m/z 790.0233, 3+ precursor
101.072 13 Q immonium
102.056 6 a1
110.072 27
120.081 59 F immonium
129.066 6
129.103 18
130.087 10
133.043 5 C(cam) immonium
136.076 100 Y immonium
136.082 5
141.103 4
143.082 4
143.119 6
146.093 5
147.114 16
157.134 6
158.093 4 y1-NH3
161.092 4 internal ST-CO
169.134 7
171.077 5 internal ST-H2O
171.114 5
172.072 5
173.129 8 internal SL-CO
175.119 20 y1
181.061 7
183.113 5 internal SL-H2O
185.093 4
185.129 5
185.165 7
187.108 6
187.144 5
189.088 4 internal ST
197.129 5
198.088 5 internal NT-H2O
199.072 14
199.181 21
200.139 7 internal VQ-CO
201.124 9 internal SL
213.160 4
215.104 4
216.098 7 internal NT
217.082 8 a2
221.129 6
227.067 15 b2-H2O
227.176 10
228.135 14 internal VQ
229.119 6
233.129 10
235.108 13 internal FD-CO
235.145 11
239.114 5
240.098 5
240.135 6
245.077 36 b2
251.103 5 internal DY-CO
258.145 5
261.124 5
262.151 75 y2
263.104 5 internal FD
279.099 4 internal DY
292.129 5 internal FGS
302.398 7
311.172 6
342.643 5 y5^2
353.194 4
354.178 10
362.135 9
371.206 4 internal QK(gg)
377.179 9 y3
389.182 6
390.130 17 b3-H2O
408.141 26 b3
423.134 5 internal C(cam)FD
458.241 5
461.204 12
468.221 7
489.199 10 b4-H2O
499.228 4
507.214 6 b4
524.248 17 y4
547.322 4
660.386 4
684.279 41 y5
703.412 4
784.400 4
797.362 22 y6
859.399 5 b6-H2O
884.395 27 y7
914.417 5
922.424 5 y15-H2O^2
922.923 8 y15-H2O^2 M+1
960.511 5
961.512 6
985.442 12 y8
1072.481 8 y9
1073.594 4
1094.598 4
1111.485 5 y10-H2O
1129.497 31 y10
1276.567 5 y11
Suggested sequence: EDYVQK(gg)NTFGSTSLC(cam)FDSR (99%)
Calculated monoisotopic mass: 2367.0437 Da; Bond coverage: 14 of 18; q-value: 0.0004; Protein: Exophilin-5 (EXPH5, Q8NEV8); Protein positions: 308-326; Organism: Homo sapiens; Stretches of unproven order: E1-D2, Q5-T8

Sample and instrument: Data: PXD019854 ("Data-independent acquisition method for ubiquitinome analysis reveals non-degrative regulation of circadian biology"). The sample was obtained from Homo sapiens. Digestion protease: trypsin. Fragment spectra were generated by HCD and measured on Q Exactive.